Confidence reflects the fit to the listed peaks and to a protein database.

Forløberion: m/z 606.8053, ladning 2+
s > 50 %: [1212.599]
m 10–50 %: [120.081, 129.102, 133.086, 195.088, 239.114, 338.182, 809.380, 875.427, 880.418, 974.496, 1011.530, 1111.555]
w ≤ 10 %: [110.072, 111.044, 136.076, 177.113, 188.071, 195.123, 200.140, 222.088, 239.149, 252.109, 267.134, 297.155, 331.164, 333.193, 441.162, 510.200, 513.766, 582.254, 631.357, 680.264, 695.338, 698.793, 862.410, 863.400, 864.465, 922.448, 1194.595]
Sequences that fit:
1. THVEDLNAKW (99%)
Formula: C54H81N15O17
Monoisotopic mass: 1211.5935 Da
Precursor mass error: +2.1 ppm
Backbone bonds with an ion: 7 of 9
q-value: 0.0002
Protein: TNFAIP3-interacting protein 2 (TNIP2, Q8NFZ5)
Species: Homo sapiens
Precursor neutral mass: 1211.596 Da
What each peak is: 110.072 is imm(H) | 200.140 is int(AK) | 239.114 is b_2 | 333.193 is y_2 | 338.182 is b_3 | 582.254 is b_5 | 631.357 is y_5 | 695.338 is b_6 | 809.380 is b_7 | 862.410 is b_8-18 | 875.427 is y_7 | 880.418 is b_8 | 974.496 is y_8 | 1111.555 is y_9 | 1212.599 is parent

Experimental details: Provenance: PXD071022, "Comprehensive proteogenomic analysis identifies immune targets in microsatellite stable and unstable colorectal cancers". The sample was obtained from Homo sapiens. Prep note: protease digestion skipped. The experiment used Orbitrap Ascend as its mass spectrometer.